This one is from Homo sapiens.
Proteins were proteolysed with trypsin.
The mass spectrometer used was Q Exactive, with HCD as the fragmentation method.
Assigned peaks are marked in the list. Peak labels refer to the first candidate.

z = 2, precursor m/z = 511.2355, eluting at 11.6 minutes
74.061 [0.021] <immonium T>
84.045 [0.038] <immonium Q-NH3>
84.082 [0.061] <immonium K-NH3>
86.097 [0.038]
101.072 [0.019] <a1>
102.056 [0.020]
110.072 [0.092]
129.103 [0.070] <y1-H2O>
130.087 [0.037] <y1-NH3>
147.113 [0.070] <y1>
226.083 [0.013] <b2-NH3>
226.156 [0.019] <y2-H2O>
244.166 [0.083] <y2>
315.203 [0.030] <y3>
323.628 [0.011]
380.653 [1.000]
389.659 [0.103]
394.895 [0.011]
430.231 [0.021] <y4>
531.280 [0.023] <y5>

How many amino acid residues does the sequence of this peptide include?
The peptide has 9 residues.

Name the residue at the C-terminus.
That is lysine (K).

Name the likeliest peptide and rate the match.
QNM[Oxidation]TTDAPK
ID confidence: high, 99%